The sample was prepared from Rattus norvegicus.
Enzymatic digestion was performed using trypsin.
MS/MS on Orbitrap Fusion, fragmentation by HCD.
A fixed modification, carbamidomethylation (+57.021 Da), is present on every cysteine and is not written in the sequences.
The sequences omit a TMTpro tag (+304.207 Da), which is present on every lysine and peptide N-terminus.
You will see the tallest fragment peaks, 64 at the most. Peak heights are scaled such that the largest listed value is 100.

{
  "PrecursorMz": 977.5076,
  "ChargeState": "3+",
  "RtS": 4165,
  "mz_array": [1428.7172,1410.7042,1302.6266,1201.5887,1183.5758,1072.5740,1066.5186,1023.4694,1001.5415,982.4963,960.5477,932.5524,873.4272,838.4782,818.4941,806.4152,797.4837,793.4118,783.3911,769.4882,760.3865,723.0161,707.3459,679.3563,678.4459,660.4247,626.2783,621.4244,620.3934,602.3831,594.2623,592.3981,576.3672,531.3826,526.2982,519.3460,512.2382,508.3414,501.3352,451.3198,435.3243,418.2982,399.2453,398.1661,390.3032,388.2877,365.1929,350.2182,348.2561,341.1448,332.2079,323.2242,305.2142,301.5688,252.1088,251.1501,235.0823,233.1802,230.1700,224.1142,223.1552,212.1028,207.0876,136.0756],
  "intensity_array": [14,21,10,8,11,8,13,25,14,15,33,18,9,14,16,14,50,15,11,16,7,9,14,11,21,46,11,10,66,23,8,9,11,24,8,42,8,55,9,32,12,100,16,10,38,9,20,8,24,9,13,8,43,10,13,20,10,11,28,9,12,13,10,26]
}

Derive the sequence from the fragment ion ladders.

From precursor m/z 977.5076 and charge 3+, the neutral mass comes to 2929.501 Da.

Reading from the C-terminal end, the y series starts at water plus a proton (19.018):
y1 451.3198: +432.3020 = K(+304.21)
y2 508.3414: +57.0216 = G
y3 621.4244: +113.0830 = L/I
y4 678.4459: +57.0215 = G
y5 838.4782: +160.0323 = C(+57.02)
y6 1001.5415: +163.0633 = Y
y7 1072.5740: +71.0325 = A
Last y ion to whole peptide (MH+): 1857.93 = a stretch of undetermined residues

Here is the b series, read from the N-terminus and starting from a proton (1.007):
b1 418.2982: +417.2909 = L/I with the terminal +304.21
b2 531.3826: +113.0844 = L/I
b3 660.4247: +129.0421 = E
b4 797.4837: +137.0590 = H
b5 960.5477: +163.0640 = Y

Across the two ladders, b 960.5477 to the complement of y 1072.5740: 898.39 = a stretch of undetermined residues

These steps get as far as LLEHY[898.39]AYCGLGK, leaving the gaps open. I and L are not distinguished.

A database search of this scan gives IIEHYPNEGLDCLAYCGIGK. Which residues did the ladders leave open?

PNEGLDC[+57.0215]L weighs 898.385, for the gap of 898.39.
Its calculated mass is 2929.496 Da, and the precursor gives 2929.501.

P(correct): 99%
Annotated peaks:
* 136.08 = imm. Y
* 212.10 = int. PN
* 305.21 = tag ion
* 341.14 = int. PNE
* 390.30 = a1+
* 398.17 = int. PNEG
* 399.25 = b4++
* 418.30 = b1+
* 451.32 = y1+
* 508.34 = y2+
* 531.38 = b2+
* 621.42 = y3+
* 626.28 = int. PNEGLD
* 660.42 = b3+
* 678.45 = y4+
* 679.36 = b9++
* 769.49 = a4+
* 793.41 = b11++
* 797.48 = b4+
* 838.48 = y5+
* 873.43 = b12++
* 932.55 = a5+
* 960.55 = b5+
* 1001.54 = y6+
* 1072.57 = y7+